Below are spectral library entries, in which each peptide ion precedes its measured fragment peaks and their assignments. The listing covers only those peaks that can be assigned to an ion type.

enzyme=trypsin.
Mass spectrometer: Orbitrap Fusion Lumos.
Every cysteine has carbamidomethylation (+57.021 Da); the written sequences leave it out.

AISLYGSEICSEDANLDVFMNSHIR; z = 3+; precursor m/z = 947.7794
173.128 (I=0.172) internal IS-CO
175.118 (I=0.122) y1
185.128 (I=0.303) b2
199.072 (I=0.064) internal SE-H2O
201.123 (I=0.122) internal IS
217.081 (I=0.073) internal SE
221.091 (I=0.070) internal YG
254.150 (I=0.428) b3-H2O
256.092 (I=0.171) internal GSE-H2O
272.161 (I=0.332) b3
274.101 (I=0.054) internal GSE
288.203 (I=0.103) y2
364.185 (I=0.064) internal SLY
367.233 (I=0.100) b4-H2O
425.262 (I=0.081) y3
437.165 (I=0.063) internal YGSE
492.138 (I=0.111) internal CSED
512.294 (I=0.146) y4
609.311 (I=0.089) y5-NH3
626.334 (I=0.221) y5
740.353 (I=0.060) y6-NH3
757.374 (I=0.502) y6
887.423 (I=0.066) y7-NH3
904.441 (I=1.000) y7
1003.509 (I=0.921) y8
1100.510 (I=0.084) y9-H2O
1118.533 (I=0.894) y9
1214.582 (I=0.052) y10-NH3
1231.618 (I=0.293) y10
1328.658 (I=0.077) y11-NH3
1345.666 (I=0.322) y11
1399.673 (I=0.086) y12-NH3
1416.694 (I=0.298) y12
1514.705 (I=0.062) y13-NH3
1531.714 (I=0.353) y13
1643.734 (I=0.071) y14-NH3
1747.782 (I=0.426) y15
Match confidence: 0.99

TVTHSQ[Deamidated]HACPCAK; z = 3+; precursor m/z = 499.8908
130.086 (I=0.055) y1-NH3
133.043 (I=0.032) imm C(cam)
147.113 (I=0.088) y1
173.128 (I=1.000) a2
201.123 (I=0.189) b2
211.119 (I=0.042) internal TH-CO
218.150 (I=0.069) y2
221.104 (I=0.029) internal TH-H2O
225.098 (I=0.034) internal HS
230.096 (I=0.052) internal CP-CO
239.114 (I=0.271) internal TH
258.091 (I=0.081) internal CP
326.146 (I=0.062) internal THS
329.129 (I=0.059) internal ACP
354.141 (I=0.060) internal HSQ[Deamidated]
378.180 (I=0.081) y3
425.180 (I=0.036) internal SQ[Deamidated]HA
455.190 (I=0.053) internal THSQ[Deamidated]
475.232 (I=0.503) y4
491.198 (I=0.038) internal HSQ[Deamidated]H
635.265 (I=0.266) y5
655.303 (I=0.035) b6
706.301 (I=0.310) y6
764.368 (I=0.092) a7
774.353 (I=0.042) b7-H2O
792.362 (I=0.104) b7
843.357 (I=0.373) y7
845.392 (I=0.037) b8-H2O
972.398 (I=0.141) y8
1023.429 (I=0.114) b9
1041.423 (I=0.054) y9-H2O
1059.435 (I=0.851) y9
1178.483 (I=0.131) y10-H2O
1196.493 (I=0.636) y10
1279.524 (I=0.172) y11-H2O
1297.538 (I=0.969) y11
Match confidence: 0.99